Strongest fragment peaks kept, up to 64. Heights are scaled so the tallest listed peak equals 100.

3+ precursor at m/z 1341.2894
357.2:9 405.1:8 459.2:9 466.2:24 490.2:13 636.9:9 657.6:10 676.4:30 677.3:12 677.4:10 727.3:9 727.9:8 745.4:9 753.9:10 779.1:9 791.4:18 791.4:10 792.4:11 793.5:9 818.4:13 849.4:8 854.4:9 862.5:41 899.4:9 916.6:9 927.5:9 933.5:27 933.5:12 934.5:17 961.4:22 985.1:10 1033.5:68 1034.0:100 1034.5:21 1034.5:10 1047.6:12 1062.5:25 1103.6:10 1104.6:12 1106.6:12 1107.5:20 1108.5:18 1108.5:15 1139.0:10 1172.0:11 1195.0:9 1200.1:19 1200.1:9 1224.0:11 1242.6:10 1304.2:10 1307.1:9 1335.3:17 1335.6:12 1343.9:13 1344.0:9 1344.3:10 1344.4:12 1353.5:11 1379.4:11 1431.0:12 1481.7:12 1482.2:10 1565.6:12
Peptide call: WLGPFSEGSTPSYLTGEFPGDYGWDTAGLAADPITFAK, 0.90
Modifications: none
Molecular formula: C188H261N41O58
Monoisotopic mass: 4020.8734 Da
Matched intensity: 44%
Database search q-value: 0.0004
Peaks accounted for:
357.2: b3
466.2: y4
676.4: y6
677.3: y6 M+1
791.4: y7
862.5: y8
933.5: y9
961.4: b9
985.1: y19++
1034.0: y20++
1062.5: b10
1103.6: y11
1104.6: b21-H2O++
1107.5: y21++
1172.0: y22++
1195.0: b22++
1200.1: y23++
1307.1: y25++
1335.3: prec-H2O+++

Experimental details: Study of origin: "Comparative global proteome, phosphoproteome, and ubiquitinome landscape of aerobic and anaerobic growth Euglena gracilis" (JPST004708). This one is from Euglena gracilis. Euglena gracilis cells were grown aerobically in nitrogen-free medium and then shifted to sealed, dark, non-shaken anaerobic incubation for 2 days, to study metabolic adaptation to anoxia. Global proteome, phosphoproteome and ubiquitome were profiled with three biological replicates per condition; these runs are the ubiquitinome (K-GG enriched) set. The peptides come from proteins digested with trypsin. The fragment scans are low resolution (about ±0.5 m/z).